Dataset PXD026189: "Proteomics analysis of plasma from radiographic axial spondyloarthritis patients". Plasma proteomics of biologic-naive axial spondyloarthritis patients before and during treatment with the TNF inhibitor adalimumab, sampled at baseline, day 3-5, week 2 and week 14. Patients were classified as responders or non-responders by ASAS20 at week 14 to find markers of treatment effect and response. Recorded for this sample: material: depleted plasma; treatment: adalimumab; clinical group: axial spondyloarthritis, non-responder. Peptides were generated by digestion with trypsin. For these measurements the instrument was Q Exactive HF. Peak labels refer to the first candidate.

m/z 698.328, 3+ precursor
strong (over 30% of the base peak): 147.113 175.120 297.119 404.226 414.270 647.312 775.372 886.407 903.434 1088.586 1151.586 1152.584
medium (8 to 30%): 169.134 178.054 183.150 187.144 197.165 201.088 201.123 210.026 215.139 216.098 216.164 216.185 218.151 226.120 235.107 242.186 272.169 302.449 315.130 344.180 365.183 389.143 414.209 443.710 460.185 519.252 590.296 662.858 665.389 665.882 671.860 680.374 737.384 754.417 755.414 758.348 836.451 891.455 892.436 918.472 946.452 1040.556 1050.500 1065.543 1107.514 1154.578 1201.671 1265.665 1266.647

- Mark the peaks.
  175.12 is y1, 404.23 is y3, 519.25 is y4, 590.30 is y5, 647.31 is y6, 775.37 is y7, 903.43 is y8, 1050.50 is y9, 1107.51 is y10, 201.09 is b2, 315.13 is b3, 758.35 is b7, 886.41 is y8-NH3, 443.71 is y8-NH3++, 297.12 is b3-H2O, 460.19 is AC(cam)LD internal

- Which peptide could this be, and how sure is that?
  #1 EANVAC(cam)LDLGFQQGADTQR (confident, 99%)

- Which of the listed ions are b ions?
  b2, b3 and b7.

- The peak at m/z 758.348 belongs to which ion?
  You are looking at b7 at m/z 758.348, which corresponds to the first 7 residues (EANVACL), charge 1+.

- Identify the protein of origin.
  Complement factor I (CFI, P05156), residues 149 to 167.